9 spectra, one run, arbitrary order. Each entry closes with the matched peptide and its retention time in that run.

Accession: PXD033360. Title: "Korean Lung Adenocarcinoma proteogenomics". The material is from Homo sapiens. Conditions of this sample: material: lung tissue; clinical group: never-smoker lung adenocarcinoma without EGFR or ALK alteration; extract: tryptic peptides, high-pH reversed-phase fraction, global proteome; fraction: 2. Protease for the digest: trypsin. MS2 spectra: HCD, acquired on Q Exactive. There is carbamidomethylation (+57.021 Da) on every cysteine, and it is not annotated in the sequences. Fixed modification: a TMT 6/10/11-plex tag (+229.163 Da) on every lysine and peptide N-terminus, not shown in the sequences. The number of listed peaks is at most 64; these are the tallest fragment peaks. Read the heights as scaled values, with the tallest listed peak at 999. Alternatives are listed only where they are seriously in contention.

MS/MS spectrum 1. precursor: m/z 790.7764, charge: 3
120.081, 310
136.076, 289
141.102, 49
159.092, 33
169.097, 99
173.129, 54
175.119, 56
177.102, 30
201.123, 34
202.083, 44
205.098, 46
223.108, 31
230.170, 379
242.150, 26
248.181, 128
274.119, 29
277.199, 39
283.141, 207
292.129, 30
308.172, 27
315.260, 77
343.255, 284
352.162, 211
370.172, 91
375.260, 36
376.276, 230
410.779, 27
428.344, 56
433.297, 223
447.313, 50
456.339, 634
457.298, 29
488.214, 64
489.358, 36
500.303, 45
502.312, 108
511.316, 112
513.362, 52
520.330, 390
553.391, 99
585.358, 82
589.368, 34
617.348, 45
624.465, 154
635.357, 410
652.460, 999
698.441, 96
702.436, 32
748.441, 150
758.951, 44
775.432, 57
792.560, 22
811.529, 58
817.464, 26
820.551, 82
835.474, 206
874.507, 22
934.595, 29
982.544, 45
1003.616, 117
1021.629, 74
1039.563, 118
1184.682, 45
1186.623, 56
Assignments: {"y1 +K": 376.276, "y2 +G": 433.297, "y3 +S": 520.330, "y4 +D": 635.357, "y5 +I": 748.441, "y6 +S": 835.474, "y7 +F": 982.544, "y8 +G": 1039.563, "y9 +F": 1186.623, "b1 +L": 343.255, "b2 +I": 456.339, "b3 +P": 553.391, "b4 +V": 652.460, "b6 +PA": 820.551, "b7 +N": 934.595, "b8 +S": 1021.629, "b9 +Y": 1184.682, "y4-18": 617.348, "y6-18": 817.464, "b8-18": 1003.616, "a1": 315.260, "a2": 428.344, "a4": 624.465, "a6": 792.560, "int(PA-28)": 141.102, "int(PA)": 169.097, "int(SI-28)": 173.129, "int(FG-28)": 177.102, "int(SI)": 201.123, "int(NS)": 202.083, "int(FG)": 205.098, "int(GFS-18)": 274.119, "int(PAN)": 283.141, "int(GFS)": 292.129, "int(PANS)": 370.172, "imm F": 120.081, "imm Y": 136.076, "intact tag": 230.170}
Proposed peptide: LIPVPANSYFGFSIDSGK 99%
Eluted at 175.3 min

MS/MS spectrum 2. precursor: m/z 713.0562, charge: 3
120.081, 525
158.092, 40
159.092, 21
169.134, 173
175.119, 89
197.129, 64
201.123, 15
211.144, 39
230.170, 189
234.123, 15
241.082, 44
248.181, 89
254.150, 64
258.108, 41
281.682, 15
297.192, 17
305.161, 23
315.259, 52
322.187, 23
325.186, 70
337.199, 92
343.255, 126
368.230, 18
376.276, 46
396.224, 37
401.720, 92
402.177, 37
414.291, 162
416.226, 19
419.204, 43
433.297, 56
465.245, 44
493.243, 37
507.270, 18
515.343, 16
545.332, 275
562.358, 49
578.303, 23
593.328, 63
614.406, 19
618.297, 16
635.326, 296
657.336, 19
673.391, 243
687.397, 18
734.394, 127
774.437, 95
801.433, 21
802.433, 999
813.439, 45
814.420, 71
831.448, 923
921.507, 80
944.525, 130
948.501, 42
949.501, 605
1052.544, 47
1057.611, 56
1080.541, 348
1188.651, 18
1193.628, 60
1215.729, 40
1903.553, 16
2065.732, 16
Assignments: {"y1 +R": 175.119, "y2 +F": 322.187, "y4 +AN": 507.270, "y5 +A": 578.303, "y6 +G": 635.326, "y7 +V": 734.394, "y8 +P": 831.448, "y8^2": 416.226, "y9 +L": 944.525, "y10 +I": 1057.611, "y11 +M": 1188.651, "b1 +L": 343.255, "b2 +A": 414.291, "b3 +M": 545.332, "b4 +Q": 673.391, "b5 +E": 802.433, "b6 +F": 949.501, "b7 +M": 1080.541, "b8 +I": 1193.628, "y1-17": 158.092, "y2-17": 305.161, "y3-17": 419.204, "y6-17": 618.297, "y8-17": 814.420, "a1": 315.259, "a5": 774.437, "a6": 921.507, "a7": 1052.544, "int(PV-28)": 169.134, "int(PV)": 197.129, "int(LP)": 211.144, "int(PVG)": 254.150, "int(QE)": 258.108, "int(PVGA)": 325.186, "int(PVGAA)": 396.224, "imm F": 120.081, "intact tag": 230.170}
Proposed peptide: LAMQEFMILPVGAANFR 99%
Eluted at 179.7 min

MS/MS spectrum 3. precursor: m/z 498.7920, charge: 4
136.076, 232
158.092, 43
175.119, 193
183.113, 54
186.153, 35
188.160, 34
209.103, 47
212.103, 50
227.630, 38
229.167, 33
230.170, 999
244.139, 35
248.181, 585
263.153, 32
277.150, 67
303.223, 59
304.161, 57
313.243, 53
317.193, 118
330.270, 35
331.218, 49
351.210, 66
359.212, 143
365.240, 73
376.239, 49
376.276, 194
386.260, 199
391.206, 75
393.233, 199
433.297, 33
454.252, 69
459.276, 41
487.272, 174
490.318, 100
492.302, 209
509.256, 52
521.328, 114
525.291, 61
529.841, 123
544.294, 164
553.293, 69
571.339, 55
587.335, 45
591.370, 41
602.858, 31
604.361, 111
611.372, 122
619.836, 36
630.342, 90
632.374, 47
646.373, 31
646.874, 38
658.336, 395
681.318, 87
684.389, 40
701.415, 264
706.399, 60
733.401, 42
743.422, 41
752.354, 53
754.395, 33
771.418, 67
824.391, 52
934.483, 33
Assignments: {"y1 +K": 376.276, "y2 +N": 490.318, "y3 +N": 604.361, "y4 +P": 701.415, "y4^2": 351.210, "y5^2 +K": 529.841, "y6^2 +Y": 611.372, "b1 +E": 359.212, "b2 +Q": 487.272, "b3 +G": 544.294, "b4 +N": 658.336, "b5 +I": 771.418, "b6 +Y": 934.483, "b7^2 +K": 646.373, "y3-17": 587.335, "y4-17": 684.389, "y5-17^2": 521.328, "y6-17^2": 602.858, "b5-17": 754.395, "a1": 331.218, "a2": 459.276, "a4": 630.342, "a5": 743.422, "imm Y": 136.076, "intact tag": 230.170, "b7^2 iso1": 646.874}
Proposed peptide: EQGNIYKPNNK 99%
Eluted at 93.7 min

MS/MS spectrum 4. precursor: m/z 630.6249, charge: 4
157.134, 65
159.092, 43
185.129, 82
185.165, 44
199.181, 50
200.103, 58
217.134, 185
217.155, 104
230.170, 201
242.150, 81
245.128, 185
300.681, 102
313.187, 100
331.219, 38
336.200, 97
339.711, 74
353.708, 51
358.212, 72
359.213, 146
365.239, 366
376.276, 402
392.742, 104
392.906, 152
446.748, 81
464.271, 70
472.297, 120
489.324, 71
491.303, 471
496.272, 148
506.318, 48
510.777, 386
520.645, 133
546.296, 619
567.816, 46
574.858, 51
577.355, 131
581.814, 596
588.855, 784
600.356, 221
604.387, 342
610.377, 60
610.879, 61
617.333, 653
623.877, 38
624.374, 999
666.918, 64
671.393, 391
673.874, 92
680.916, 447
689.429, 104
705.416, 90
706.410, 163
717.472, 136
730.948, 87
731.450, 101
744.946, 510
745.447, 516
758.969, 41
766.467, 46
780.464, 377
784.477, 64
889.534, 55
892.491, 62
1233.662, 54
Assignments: {"y1 +K": 376.276, "y2 +D": 491.303, "y3 +L": 604.387, "y4 +L": 717.472, "b1 +E": 359.213, "b2 +H": 496.272, "b4 +PL": 706.410, "b4^2": 353.708, "b5 +W": 892.491, "b5^2": 446.748, "b6^2 +Q": 510.777, "b7^2 +A": 546.296, "b8^2 +A": 581.814, "b9 +A": 1233.662, "b9^2": 617.333, "b10^2 +I": 673.874, "a1": 331.219, "int(PFL)": 358.212, "imm W": 159.092, "intact tag": 230.170}
Proposed peptide: EHPLWQAAAIVPFLLLDK 99%
Eluted at 180.1 min

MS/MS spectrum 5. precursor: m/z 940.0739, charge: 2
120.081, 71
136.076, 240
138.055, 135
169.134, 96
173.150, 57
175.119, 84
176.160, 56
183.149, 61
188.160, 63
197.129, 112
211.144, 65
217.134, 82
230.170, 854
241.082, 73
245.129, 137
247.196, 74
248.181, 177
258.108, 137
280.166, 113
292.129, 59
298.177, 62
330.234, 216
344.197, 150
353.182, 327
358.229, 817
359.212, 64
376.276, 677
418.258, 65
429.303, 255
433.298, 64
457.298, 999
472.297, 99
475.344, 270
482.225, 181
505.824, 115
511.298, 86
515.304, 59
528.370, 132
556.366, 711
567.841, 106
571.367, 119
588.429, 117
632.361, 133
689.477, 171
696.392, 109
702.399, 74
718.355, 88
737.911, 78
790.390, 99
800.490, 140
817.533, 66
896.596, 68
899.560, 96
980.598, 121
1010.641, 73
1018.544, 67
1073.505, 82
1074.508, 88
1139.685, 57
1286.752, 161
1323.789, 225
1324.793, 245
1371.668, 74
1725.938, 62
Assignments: {"y1 +K": 376.276, "y2 +V": 475.344, "y3 +I": 588.429, "y4 +T": 689.477, "y5 +Q": 817.533, "y6 +Y": 980.598, "y9 +PFV": 1323.789, "b1 +Q": 358.229, "b2 +V": 457.298, "b3 +V": 556.366, "b5 +PF": 800.490, "b6 +V": 899.560, "a1": 330.234, "a2": 429.303, "a3": 528.370, "int(VP-28)": 169.134, "int(VP)": 197.129, "int(PF-28)": 217.134, "int(PF)": 245.129, "int(YQ)": 292.129, "int(VPF)": 344.197, "imm F": 120.081, "imm Y": 136.076, "intact tag": 230.170, "y9 iso1": 1324.793}
Proposed peptide: QVVPFVYQTIVK 99%
Eluted at 164.7 min

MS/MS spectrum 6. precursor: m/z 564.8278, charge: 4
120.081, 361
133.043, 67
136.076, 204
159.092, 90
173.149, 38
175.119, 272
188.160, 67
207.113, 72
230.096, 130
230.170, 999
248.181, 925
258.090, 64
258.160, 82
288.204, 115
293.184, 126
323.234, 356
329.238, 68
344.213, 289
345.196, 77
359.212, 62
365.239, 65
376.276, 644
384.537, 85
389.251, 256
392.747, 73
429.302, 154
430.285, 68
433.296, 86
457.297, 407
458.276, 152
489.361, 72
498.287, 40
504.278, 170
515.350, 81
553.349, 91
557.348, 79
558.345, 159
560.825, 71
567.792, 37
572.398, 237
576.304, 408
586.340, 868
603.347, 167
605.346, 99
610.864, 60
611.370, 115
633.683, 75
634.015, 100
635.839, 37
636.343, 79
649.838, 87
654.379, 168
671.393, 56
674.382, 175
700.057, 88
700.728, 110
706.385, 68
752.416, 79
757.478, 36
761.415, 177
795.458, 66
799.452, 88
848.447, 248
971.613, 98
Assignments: {"y1 +K": 376.276, "y3^2 +LR": 323.234, "y7^2": 553.349, "y8^2 +D": 610.864, "y9^2 +S": 654.379, "b1 +E": 359.212, "b2^2 +R": 258.160, "b8^2": 576.304, "b8^3": 384.537, "b9^2 +F": 649.838, "b10^2 +L": 706.385, "y2-17": 515.350, "y4-17": 757.478, "b2-17": 498.287, "b3-17": 611.370, "b5-17": 795.458, "b8-17^2": 567.792, "imm F": 120.081, "intact tag": 230.170}
Proposed peptide: ERLPSHSDFLAELRK 99%
Eluted at 123.0 min

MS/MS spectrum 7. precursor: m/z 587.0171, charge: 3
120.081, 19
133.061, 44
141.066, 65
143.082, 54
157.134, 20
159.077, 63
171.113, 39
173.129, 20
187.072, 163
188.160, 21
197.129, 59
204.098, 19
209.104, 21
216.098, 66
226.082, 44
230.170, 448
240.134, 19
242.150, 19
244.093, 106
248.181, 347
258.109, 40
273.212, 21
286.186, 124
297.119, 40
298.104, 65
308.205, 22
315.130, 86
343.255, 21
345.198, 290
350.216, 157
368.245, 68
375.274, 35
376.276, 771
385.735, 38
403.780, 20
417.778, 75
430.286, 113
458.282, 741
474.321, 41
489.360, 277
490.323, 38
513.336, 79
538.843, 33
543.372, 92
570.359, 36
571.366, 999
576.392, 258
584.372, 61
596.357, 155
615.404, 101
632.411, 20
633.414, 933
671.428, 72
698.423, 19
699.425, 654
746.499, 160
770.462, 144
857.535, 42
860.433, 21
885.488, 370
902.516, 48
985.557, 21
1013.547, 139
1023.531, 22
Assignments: {"y1 +K": 376.276, "y2 +L": 489.360, "y3 +S": 576.392, "y4 +G": 633.414, "y5 +L": 746.499, "b1 +D": 345.198, "b2 +L": 458.282, "b3 +L": 571.366, "b4 +Q": 699.425, "b5 +A": 770.462, "b6 +D": 885.488, "b7 +Q": 1013.547, "y4-18": 615.404, "y4-18^2": 308.205, "y6-17": 857.535, "a2": 430.286, "a3": 543.372, "a4": 671.428, "a7": 985.557, "int(AD-28)": 159.077, "int(LG)": 171.113, "int(AD)": 187.072, "int(DQ-28)": 216.098, "int(LQ)": 242.150, "int(DQ)": 244.093, "int(QAD)": 315.130, "intact tag": 230.170}
Proposed peptide: DLLQADQLGSLK 99%
Eluted at 156.5 min

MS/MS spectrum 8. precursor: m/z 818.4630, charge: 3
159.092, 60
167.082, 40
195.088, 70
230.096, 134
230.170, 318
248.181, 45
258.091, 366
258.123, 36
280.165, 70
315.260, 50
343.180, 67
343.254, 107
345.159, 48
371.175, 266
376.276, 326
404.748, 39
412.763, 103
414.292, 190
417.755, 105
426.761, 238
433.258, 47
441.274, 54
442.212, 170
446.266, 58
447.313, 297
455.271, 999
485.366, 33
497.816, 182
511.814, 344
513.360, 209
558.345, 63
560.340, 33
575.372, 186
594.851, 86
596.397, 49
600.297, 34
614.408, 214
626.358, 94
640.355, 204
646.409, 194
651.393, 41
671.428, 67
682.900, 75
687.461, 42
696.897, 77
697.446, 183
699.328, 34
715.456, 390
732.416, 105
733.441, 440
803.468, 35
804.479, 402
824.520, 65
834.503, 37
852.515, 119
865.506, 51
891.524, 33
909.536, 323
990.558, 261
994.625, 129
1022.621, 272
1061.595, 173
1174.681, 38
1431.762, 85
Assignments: {"y1 +K": 376.276, "y2 +A": 447.313, "y3 +Q": 575.372, "y4 +A": 646.409, "y5 +S": 733.441, "y6 +A": 804.479, "y7 +W": 990.558, "y8 +A": 1061.595, "y9 +L": 1174.681, "y11 +PC": 1431.762, "b1 +L": 343.254, "b2 +A": 414.292, "b3 +V": 513.360, "b4 +T": 614.408, "b5 +T": 715.456, "b6 +H": 852.515, "b6^2": 426.761, "b7 +G": 909.536, "b7^2": 455.271, "b8 +L": 1022.621, "b8^2": 511.814, "b9^2 +P": 560.340, "b10^2 +C": 640.355, "b11^2 +L": 696.897, "b12^2 +A": 732.416, "y3-17": 558.345, "b4-18": 596.397, "b5-18": 697.446, "b6-18": 834.503, "b6-18^2": 417.755, "b7-18": 891.524, "b7-18^2": 446.266, "a1": 315.260, "a3": 485.366, "a5": 687.461, "a6": 824.520, "a8": 994.625, "int(HG)": 195.088, "int(PC-28)": 230.096, "int(PC)": 258.091, "int(AW)": 258.123, "int(CLA)": 345.159, "int(LPC)": 371.175, "int(PCLA)": 442.212, "int(PCLAWA)": 699.328, "imm W": 159.092, "intact tag": 230.170}
Proposed peptide: LAVTTHGLPCLAWASAQAK 99%
Eluted at 156.1 min

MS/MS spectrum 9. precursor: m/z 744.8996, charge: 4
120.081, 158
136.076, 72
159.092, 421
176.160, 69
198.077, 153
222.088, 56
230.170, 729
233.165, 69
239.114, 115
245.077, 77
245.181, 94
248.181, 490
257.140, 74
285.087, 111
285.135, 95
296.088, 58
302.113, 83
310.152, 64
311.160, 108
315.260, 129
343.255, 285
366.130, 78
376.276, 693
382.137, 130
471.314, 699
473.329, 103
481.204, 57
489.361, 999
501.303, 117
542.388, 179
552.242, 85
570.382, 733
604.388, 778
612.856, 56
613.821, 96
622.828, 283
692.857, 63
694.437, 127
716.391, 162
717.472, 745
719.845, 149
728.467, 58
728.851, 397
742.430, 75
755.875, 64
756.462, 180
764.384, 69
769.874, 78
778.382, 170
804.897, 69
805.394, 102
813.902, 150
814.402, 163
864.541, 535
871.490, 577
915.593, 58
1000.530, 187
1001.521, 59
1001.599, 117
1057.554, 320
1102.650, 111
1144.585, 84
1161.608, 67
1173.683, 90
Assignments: {"y1 +K": 376.276, "y2 +L": 489.361, "y2^2": 245.181, "y3 +D": 604.388, "y4 +I": 717.472, "y5 +F": 864.541, "y6 +H": 1001.599, "y6^2": 501.303, "y7 +T": 1102.650, "y8 +A": 1173.683, "b1 +I": 343.255, "b2 +Q": 471.314, "b3 +V": 570.382, "b4 +W": 756.462, "b5 +D": 871.490, "b6 +E": 1000.530, "b7 +G": 1057.554, "b8 +S": 1144.585, "a1": 315.260, "a3": 542.388, "a4": 728.467, "int(TH)": 239.114, "int(DE)": 245.077, "int(HF-28)": 257.140, "int(HF)": 285.135, "int(WD)": 302.113, "int(ATH)": 310.152, "imm F": 120.081, "imm W": 159.092, "intact tag": 230.170}
Proposed peptide: IQVWDEGSM(ox)NDVALATHFIDLK 90%
Eluted at 162.8 min